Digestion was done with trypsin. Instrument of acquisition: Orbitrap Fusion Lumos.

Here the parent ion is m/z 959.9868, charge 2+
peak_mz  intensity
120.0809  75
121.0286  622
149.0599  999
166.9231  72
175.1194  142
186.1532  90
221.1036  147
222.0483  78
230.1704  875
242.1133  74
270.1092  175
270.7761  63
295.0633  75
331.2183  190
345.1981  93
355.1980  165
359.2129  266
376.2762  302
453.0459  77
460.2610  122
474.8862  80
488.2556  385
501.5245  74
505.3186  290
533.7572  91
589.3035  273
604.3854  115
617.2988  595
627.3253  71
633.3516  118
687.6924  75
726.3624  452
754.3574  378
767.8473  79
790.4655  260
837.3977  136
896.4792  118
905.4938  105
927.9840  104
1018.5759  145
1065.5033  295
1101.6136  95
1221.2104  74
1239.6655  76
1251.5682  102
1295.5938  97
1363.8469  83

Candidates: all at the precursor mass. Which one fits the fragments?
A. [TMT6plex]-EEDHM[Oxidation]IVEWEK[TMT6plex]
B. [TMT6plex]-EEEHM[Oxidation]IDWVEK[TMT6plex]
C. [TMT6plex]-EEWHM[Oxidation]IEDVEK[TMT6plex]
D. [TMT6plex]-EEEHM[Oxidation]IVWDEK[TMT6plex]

It's B: [TMT6plex]-EEEHM[Oxidation]IDWVEK[TMT6plex].

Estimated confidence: very high, 99%
Peak annotations: {"230.1704": "intact tag", "331.2183": "a1", "359.2129": "b1", "376.2762": "y1", "460.2610": "a2", "488.2556": "b2", "505.3186": "y2", "589.3035": "a3", "604.3854": "y3", "617.2988": "b3", "726.3624": "a4", "754.3574": "b4", "790.4655": "y4", "837.3977": "b5-CH4SO", "905.4938": "y5", "927.9840": "p-CH4SO^2", "1018.5759": "y6", "1065.5033": "b7-CH4SO", "1101.6136": "y7-CH4SO"}